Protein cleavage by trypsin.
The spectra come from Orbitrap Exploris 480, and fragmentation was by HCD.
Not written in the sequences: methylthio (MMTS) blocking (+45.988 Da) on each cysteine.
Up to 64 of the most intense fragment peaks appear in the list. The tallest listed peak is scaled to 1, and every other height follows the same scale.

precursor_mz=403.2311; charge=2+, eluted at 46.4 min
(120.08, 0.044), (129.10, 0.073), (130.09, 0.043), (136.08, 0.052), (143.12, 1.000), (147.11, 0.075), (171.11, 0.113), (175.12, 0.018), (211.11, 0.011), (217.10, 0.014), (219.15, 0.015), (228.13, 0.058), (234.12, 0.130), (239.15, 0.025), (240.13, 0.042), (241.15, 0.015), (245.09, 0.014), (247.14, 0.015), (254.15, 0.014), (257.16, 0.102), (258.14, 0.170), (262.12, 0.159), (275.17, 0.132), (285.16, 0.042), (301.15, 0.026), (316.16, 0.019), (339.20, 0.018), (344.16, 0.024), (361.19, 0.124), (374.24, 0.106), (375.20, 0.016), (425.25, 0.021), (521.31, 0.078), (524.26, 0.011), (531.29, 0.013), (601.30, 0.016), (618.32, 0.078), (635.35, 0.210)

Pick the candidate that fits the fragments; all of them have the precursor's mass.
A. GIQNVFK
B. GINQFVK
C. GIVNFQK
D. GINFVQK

Answer: D
Matching b and y ions: 4 for A, 5 for B, 5 for C and 8 for D.

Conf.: almost certain, 99%
Ions assigned:
120.08 → imm(F)
129.10 → y1-H2O
130.09 → y1-NH3
143.12 → a2
147.11 → y1
171.11 → b2
219.15 → internal FV-CO
228.13 → internal IN
234.12 → internal NF-CO
247.14 → internal FV
257.16 → a3
258.14 → y2-NH3
262.12 → internal NF
275.17 → y2
285.16 → b3
361.19 → internal NFV
374.24 → y3
375.20 → internal INF
521.31 → y4
531.29 → b5
618.32 → y5-NH3
635.35 → y5